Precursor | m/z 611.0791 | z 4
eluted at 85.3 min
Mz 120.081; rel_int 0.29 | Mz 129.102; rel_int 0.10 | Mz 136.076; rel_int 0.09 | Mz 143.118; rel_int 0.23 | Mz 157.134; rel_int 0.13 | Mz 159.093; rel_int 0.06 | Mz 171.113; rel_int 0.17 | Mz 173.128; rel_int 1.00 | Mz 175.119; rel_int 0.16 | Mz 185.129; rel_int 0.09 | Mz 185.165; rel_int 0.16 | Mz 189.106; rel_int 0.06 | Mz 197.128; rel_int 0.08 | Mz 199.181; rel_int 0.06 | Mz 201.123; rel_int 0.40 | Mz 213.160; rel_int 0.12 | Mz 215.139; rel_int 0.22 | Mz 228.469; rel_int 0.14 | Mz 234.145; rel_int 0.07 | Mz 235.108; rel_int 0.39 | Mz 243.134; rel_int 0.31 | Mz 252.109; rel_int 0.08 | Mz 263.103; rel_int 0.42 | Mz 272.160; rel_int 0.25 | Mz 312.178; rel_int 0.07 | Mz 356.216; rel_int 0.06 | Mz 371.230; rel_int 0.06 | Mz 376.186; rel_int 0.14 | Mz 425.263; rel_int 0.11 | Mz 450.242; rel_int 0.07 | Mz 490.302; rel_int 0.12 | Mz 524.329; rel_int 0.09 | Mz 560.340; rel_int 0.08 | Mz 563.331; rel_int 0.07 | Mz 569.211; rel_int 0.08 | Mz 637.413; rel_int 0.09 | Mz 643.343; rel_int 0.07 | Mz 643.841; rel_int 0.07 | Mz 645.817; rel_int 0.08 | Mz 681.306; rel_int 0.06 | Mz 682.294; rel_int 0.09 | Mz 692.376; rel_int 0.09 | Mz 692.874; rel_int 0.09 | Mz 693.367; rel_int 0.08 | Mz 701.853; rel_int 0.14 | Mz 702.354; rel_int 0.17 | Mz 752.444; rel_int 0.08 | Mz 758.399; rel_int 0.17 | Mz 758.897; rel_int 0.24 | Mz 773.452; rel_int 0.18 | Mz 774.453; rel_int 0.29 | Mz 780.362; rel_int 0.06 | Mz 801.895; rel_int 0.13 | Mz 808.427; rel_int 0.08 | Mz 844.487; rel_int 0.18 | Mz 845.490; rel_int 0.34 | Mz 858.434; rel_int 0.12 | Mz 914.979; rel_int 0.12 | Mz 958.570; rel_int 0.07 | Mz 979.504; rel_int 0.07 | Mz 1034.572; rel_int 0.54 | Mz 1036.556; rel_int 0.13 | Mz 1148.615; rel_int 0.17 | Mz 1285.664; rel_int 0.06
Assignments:
* 175.12 = y(1) +R
* 312.18 = y(2) +H
* 425.26 = y(3) +I
* 524.33 = y(4) +V
* 637.41 = y(5) +L
* 752.44 = y(6) +D
* 1034.57 = y(9) +PGQ
* 1148.62 = y(10) +N
* 1285.66 = y(11) +H
* 643.34 = y(11)(2+)
* 692.87 = y(12)(2+) +V
* 801.90 = y(14)(2+) +CD
* 858.43 = y(15)(2+) +I
* 914.98 = y(16)(2+) +L
* 979.50 = y(17)(2+) +E
* 201.12 = b(2) +SI
* 272.16 = b(3) +A
* 371.23 = b(4) +V
* 173.13 = a(2)
* 356.22 = int. LEL
* 643.84 = y(11)(2+) M+1
Suggested sequence: SIAVLELICDVHNPGQDLVIHR
Certainty: high, 99%
Modified residues: none; Elemental formula: C107H177N31O32S; Calculated mass: 2440.2897 Da; Matched intensity: 38%; Cleavages seen: 17 of 21
Looks chimeric with: DFLAGGVAAAISK, charge 2, m/z 610.34; its peaks: y(2) 234.15, b(2) 263.10, b(3) 376.19, y(6) 560.34, y(9) 773.45, y(10) 844.49

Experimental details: This one is from Homo sapiens. Recorded for this sample: strain: HEK-293T; material: nuclear extract; extract: mNeonGreen-Trap immunoprecipitation. Proteins were cut into peptides with trypsin. Note that the data were acquired on Orbitrap Exploris 480 with HCD fragmentation.